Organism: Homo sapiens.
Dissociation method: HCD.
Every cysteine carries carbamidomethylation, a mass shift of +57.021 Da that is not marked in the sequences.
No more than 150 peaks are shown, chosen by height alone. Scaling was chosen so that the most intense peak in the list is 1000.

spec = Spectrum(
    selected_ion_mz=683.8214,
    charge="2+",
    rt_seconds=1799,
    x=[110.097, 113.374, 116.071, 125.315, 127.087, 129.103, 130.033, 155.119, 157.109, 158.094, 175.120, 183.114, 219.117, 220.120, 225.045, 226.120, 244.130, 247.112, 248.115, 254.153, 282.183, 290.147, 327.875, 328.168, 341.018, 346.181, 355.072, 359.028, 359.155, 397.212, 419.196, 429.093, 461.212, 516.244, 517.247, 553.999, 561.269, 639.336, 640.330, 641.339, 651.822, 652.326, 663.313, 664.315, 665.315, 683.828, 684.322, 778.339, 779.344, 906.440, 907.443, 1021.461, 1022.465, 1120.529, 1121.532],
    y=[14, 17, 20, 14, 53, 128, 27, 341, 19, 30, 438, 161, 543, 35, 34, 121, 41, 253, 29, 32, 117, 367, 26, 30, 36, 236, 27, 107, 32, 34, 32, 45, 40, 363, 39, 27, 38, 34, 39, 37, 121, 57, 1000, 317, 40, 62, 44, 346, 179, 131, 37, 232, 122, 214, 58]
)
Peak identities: y1-H2O 157.109 | y1-NH3 158.094 | y1 175.120 | b2-CH4SO 183.114 | a2 219.117 | a2 M+1 220.120 | internal-DK 244.130 | b2 247.112 | b2 M+1 248.115 | b3-CH4SO 282.183 | y2 290.147 | b3-H2O 328.168 | b3 346.181 | internal-DKD 359.155 | b4-CH4SO 397.212 | b4 461.212 | y4 516.244 | y4 M+1 517.247 | b6-CH4SO 640.330 | precursor-CH4SO^2 651.822 | precursor-CH4SO^2 M+1 652.326 | y5 663.313 | y5 M+1 664.315 | y5 M+2 665.315 | y6 778.339 | y6 M+1 779.344 | y7 906.440 | y7 M+1 907.443 | y8 1021.461 | y8 M+1 1022.465 | y9 1120.529 | y9 M+1 1121.532
Candidate sequences: {"M(ox)VVDKDFPEDR": "confident"}
Mods: oxidation on M1
Molecular formula: C58H91N15O21S
Calculated monoisotopic mass: 1365.6235 Da
Error: +3.5 ppm
Explained intensity: 81%
Backbone bonds with an ion: 8 of 10